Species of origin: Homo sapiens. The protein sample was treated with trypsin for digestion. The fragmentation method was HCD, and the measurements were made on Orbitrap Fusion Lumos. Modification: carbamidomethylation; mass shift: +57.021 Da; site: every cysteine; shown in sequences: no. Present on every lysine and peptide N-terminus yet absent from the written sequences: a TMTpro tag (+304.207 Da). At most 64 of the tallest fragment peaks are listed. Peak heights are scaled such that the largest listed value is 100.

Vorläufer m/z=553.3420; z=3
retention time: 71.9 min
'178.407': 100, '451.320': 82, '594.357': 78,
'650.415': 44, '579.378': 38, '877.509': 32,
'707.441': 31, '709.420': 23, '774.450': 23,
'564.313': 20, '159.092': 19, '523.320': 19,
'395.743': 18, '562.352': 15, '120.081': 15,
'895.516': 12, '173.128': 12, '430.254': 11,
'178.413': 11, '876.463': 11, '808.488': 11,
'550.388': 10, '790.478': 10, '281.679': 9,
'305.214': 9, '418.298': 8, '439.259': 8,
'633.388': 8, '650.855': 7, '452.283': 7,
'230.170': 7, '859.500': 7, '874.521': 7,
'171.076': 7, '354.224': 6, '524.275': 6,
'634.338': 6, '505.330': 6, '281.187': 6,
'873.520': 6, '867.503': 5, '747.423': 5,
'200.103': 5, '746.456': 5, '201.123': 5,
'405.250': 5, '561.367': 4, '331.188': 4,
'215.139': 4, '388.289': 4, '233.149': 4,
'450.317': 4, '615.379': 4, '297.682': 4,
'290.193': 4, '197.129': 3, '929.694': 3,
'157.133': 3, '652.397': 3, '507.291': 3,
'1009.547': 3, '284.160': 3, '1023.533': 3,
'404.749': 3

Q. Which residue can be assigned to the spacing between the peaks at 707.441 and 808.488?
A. The observed gap, 101.047, agrees with the residue mass of threonine (T), 101.048.

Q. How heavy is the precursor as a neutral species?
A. 1657.004 Da, i.e. (m/z − 1.00728) × 3.

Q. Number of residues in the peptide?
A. Residues: 10.

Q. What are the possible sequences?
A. FAALTSIAQK [secure]

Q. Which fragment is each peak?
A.
451.32: y1
579.38: y2
290.19: y2²⁺
650.42: y3
452.28: b1
523.32: b2
594.36: b3
707.44: b4
808.49: b5
895.52: b6
561.37: y2-H2O
562.35: y2-NH3
281.68: y2-NH3²⁺
633.39: y3-NH3
790.48: b5-H2O
877.51: b6-H2O
173.13: int. SI-CO
197.13: int. LT-H2O
200.10: int. AQ
201.12: int. SI
215.14: int. LT
120.08: imm(F)
305.21: cleaved tag

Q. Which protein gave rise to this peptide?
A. Cytosolic Fe-S cluster assembly factor NUBP2 (NUBP2, Q9Y5Y2), residues 252 to 261.

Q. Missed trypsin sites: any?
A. Count: 0.